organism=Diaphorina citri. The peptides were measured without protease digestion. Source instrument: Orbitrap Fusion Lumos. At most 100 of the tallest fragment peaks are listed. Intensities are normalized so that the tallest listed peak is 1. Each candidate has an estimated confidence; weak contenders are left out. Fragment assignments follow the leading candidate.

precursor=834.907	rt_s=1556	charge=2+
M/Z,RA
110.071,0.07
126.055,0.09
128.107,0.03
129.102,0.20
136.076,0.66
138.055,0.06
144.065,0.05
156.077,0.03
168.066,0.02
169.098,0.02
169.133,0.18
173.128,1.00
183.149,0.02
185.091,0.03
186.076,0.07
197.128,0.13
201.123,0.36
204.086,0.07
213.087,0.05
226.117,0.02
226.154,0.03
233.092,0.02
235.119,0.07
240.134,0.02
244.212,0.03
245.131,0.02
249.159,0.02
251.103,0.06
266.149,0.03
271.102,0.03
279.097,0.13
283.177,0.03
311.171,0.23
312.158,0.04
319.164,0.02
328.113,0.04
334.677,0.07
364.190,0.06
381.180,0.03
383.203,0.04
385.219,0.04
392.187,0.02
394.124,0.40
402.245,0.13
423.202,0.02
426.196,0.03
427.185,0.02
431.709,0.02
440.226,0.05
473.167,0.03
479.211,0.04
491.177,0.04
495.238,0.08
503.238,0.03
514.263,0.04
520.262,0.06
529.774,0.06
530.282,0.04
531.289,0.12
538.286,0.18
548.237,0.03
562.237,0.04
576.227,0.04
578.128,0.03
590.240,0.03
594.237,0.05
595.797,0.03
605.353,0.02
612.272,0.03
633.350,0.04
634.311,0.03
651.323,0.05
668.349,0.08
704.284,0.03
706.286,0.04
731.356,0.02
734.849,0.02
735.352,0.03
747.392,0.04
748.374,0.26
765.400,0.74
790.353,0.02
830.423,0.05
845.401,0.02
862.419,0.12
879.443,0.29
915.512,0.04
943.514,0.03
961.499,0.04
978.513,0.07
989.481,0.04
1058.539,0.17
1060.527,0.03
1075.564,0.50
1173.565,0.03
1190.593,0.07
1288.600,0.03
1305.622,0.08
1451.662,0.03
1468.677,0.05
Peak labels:
y3+ +RIN 402.245
y4+ +E 531.289
y5+ +H 668.349
y6+ +P 765.400
y7+ +N 879.443
y7++ 440.226
y8+ +V 978.513
y9+ +P 1075.564
y9++ 538.286
y10+ +D 1190.593
y10++ 595.797
y11+ +D 1305.622
y12+ +Y 1468.677
y12++ 734.849
b2+ +SI 201.123
b3+ +Y 364.190
b4+ +D 479.211
b5+ +D 594.237
b7+ +PV 790.353
y3-NH3+ 385.219
y4-NH3+ 514.263
y5-NH3+ 651.323
y6-H2O+ 747.392
y6-NH3+ 748.374
y7-NH3+ 862.419
y7-NH3++ 431.709
y9-NH3+ 1058.539
y9-NH3++ 529.774
y10-NH3+ 1173.565
y11-NH3+ 1288.600
y12-NH3+ 1451.662
b5-H2O+ 576.227
a2+ 173.128
int(PV-CO) 169.133
int(DP-CO) 185.091
int(PV) 197.128
int(DP) 213.087
int(PH) 235.119
int(YD-CO) 251.103
int(YD) 279.097
int(PVN) 311.171
int(DPV) 312.158
int(DDP) 328.113
int(YDD) 394.124
int(DPVN) 426.196
int(DDPV) 427.185
int(YDDP) 491.177
int(PHER) 520.262
int(PHERI) 633.350
imm H 110.071
imm Y 136.076
y12++ isotope 735.352
Proposed sequence: SIYDDPVNPHERIN
Conf.: 99%
PTMs: none
Monoisotopic mass: 1667.7903 Da
Intensity explained: 79%
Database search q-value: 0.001
Taxon: Diaphorina citri
Order taken from the database: S1-I2, R12-N14